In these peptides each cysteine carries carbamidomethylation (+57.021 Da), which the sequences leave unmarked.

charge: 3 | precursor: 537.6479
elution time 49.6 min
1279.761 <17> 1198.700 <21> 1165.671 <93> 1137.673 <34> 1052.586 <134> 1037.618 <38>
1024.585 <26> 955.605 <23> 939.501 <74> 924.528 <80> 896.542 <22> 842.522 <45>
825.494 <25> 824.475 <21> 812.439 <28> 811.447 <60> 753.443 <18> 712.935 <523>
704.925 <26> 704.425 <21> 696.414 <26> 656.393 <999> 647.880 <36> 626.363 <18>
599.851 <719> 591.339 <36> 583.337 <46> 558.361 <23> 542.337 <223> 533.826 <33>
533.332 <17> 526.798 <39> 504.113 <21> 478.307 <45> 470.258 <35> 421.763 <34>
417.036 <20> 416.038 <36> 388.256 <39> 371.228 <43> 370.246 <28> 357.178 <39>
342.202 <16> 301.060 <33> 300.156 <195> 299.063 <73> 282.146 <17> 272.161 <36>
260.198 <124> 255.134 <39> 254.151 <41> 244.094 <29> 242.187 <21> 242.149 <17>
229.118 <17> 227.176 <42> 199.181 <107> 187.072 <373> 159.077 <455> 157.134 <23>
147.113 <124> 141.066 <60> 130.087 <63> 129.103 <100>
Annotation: 147.11 -> y1 +K, 260.20 -> y2 +L, 388.26 -> y3 +Q, 558.36 -> y5 +GI, 842.52 -> y7 +RQ, 421.76 -> y7^2+, 955.61 -> y8 +I, 478.31 -> y8^2+, 542.34 -> y9^2+ +Q, 1198.70 -> y10 +D, 599.85 -> y10^2+, 656.39 -> y11^2+ +L, 712.94 -> y12^2+ +L, 187.07 -> b2 +DA, 300.16 -> b3 +L, 129.10 -> y1-H2O, 130.09 -> y1-NH3, 242.19 -> y2-H2O, 370.25 -> y3-H2O, 371.23 -> y3-NH3, 825.49 -> y7-NH3, 533.83 -> y9-NH3^2+, 591.34 -> y10-NH3^2+, 647.88 -> y11-NH3^2+, 704.43 -> y12-NH3^2+, 282.15 -> b3-H2O, 159.08 -> a2, 272.16 -> a3, 199.18 -> int LL-CO, 227.18 -> int LL, 229.12 -> int LD, 242.15 -> int QI, 244.09 -> int DQ, 342.20 -> int LLD, 357.18 -> int LDQ, 704.93 -> y12-NH3^2+ iso1
Proposed peptides:
1. DALLDQIRQGIQLK, 99%
Molecular formula: C70H123N21O22 | Mass error: +4.2 ppm | Intensity explained: 80% | Backbone bonds with an ion: 10 of 13 | Protein's organism: Homo sapiens | Neutral mass: 1609.922 Da | Order taken from the database: D1-A2, R8-Q9, G10-I11

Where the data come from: Sample organism: Homo sapiens. The digesting enzyme was trypsin. Dissociation method: HCD.